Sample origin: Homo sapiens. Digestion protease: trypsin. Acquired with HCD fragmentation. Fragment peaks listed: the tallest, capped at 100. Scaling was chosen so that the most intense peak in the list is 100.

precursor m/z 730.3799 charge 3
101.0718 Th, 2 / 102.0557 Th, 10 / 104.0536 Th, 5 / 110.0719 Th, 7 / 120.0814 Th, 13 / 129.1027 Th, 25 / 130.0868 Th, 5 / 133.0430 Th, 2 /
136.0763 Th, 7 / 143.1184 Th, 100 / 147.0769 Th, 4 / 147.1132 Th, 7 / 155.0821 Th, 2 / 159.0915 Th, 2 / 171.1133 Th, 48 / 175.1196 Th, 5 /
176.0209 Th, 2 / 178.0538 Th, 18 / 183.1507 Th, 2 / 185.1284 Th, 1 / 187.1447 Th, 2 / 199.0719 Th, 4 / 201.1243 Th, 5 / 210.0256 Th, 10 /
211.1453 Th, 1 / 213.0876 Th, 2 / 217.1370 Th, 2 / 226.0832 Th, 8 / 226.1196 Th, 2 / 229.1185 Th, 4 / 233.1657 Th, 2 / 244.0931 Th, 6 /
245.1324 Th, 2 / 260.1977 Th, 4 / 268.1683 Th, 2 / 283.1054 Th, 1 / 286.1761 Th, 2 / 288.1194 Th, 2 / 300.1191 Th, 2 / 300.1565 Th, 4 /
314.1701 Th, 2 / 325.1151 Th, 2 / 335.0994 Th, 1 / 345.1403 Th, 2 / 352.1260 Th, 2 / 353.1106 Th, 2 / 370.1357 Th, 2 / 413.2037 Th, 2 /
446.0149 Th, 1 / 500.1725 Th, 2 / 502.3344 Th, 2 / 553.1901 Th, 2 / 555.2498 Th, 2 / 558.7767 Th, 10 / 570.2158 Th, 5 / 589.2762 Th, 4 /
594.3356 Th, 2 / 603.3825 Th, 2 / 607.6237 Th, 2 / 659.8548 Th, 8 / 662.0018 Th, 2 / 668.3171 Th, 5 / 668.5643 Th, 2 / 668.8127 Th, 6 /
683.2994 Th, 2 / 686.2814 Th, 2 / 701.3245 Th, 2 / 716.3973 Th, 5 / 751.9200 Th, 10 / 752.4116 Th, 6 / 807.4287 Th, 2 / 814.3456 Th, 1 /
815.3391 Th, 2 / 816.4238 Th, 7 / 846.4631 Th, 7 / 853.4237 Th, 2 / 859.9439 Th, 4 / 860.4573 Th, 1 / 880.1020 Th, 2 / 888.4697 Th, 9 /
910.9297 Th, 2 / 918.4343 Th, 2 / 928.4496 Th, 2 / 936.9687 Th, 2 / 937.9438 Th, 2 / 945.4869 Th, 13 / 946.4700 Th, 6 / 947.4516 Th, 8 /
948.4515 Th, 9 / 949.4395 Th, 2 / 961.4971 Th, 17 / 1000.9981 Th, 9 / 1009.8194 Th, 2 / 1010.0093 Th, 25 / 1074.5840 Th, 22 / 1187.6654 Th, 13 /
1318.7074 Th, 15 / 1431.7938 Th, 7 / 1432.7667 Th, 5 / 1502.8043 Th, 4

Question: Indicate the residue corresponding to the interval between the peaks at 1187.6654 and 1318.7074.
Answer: The peaks are 131.0420 apart, matching methionine (M) with residue mass 131.0405.

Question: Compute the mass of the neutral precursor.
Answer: Taking the proton mass 1.00728 off the m/z and then multiplying by 3 gives 2188.118 Da.

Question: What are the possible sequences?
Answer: AVENGSEALMILDDQTNKLK
Assignment confidence: secure, 99%

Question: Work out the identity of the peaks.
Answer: y1 +K at 147.1132; y2 +L at 260.1977; y4 +NK at 502.3344; y5 +T at 603.3825; y7 +DQ at 846.4631; y8 +D at 961.4971; y9 +L at 1074.5840; y10 +I at 1187.6654; y10++ at 594.3356; y11 +M at 1318.7074; y11++ at 659.8548; y12 +L at 1431.7938; y12++ at 716.3973; y13++ +A at 751.9200; y15++ +SE at 859.9439; y16++ +G at 888.4697; y17++ +N at 945.4869; y18++ +E at 1010.0093; b2 +AV at 171.1133; b3 +E at 300.1565; y1-H2O at 129.1027; y1-NH3 at 130.0868; y14-H2O++ at 807.4287; y17-NH3++ at 936.9687; y18-H2O++ at 1000.9981; a2 at 143.1184; AL internal at 185.1284; VE-CO internal at 201.1243; LM-CO internal at 217.1370; EN-H2O internal at 226.0832; VE internal at 229.1185; EN internal at 244.0931; LM internal at 245.1324; SEA internal at 288.1194; EAL internal at 314.1701; DQT internal at 345.1403; imm Q at 101.0718; imm E at 102.0557; imm M at 104.0536

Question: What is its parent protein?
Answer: Disabled homolog 2 (DAB2, P98082), residues 188 to 207.

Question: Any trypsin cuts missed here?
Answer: 1 altogether: after K18.

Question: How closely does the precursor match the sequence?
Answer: The error is +6.1 ppm relative to the theoretical m/z of 730.3755.